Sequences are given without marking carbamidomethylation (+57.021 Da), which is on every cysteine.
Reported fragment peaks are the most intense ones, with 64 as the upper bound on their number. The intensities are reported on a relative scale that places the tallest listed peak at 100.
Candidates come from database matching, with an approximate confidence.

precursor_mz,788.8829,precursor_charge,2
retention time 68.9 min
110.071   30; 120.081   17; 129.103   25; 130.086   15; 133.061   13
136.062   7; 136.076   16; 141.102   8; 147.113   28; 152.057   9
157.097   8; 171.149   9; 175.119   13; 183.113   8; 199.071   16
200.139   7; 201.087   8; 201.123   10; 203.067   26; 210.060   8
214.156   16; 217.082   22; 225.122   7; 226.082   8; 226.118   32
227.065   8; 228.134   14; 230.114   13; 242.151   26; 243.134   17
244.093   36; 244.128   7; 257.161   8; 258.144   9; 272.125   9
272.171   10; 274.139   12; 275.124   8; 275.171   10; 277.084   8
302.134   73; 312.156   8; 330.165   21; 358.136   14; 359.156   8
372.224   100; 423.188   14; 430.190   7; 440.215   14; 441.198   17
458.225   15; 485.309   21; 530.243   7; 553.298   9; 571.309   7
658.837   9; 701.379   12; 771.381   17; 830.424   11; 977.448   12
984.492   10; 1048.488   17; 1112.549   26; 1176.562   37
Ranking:
#1 SDVVGAAM[Oxidation]ESELPQK - 99%
Modifications: oxidation on M8
Backbone bonds with an ion: 12 of 14
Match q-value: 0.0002
Protein: SRRM2 protein homolog rsr-2 (rsr-2, Q9U213)
Location: 153-167
Neutral mass: 1575.751 Da
Order not shown by the fragments: S1-D2, S10-E11
Ion assignments:
110.071   30 <unassigned>; 120.081   17 <unassigned>; 129.103   25 <y1-H2O>; 130.086   15 <y1-NH3>; 133.061   13 <unassigned>
136.062   7 <unassigned>; 136.076   16 <unassigned>; 141.102   8 <unassigned>; 147.113   28 <y1>; 152.057   9 <unassigned>
157.097   8 <unassigned>; 171.149   9 <unassigned>; 175.119   13 <unassigned>; 183.113   8 <unassigned>; 199.071   16 <unassigned>
200.139   7 <unassigned>; 201.087   8 <unassigned>; 201.123   10 <unassigned>; 203.067   26 <b2>; 210.060   8 <unassigned>
214.156   16 <unassigned>; 217.082   22 <unassigned>; 225.122   7 <unassigned>; 226.082   8 <unassigned>; 226.118   32 <unassigned>
227.065   8 <unassigned>; 228.134   14 <VGA internal>; 230.114   13 <unassigned>; 242.151   26 <unassigned>; 243.134   17 <unassigned>
244.093   36 <unassigned>; 244.128   7 <unassigned>; 257.161   8 <y2-H2O>; 258.144   9 <y2-NH3>; 272.125   9 <unassigned>
272.171   10 <unassigned>; 274.139   12 <a3>; 275.124   8 <unassigned>; 275.171   10 <y2>; 277.084   8 <unassigned>
302.134   73 <b3>; 312.156   8 <SEL-H2O internal>; 330.165   21 <SEL internal>; 358.136   14 <unassigned>; 359.156   8 <unassigned>
372.224   100 <y3>; 423.188   14 <unassigned>; 430.190   7 <unassigned>; 440.215   14 <b5-H2O>; 441.198   17 <unassigned>
458.225   15 <b5>; 485.309   21 <y4>; 530.243   7 <unassigned>; 553.298   9 <unassigned>; 571.309   7 <unassigned>
658.837   9 <unassigned>; 701.379   12 <y6>; 771.381   17 <unassigned>; 830.424   11 <y7>; 977.448   12 <y8>
984.492   10 <unassigned>; 1048.488   17 <y9>; 1112.549   26 <unassigned>; 1176.562   37 <y11>

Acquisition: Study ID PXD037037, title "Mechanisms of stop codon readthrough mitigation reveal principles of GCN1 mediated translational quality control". The study covers Caenorhabditis elegans and Homo sapiens. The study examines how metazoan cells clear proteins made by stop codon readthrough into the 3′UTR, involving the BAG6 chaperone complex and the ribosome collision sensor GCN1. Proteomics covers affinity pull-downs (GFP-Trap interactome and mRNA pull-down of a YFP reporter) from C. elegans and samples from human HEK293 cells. The sample was digested using trypsin. The instrument in this experiment was Q Exactive HF; ions were fragmented by HCD.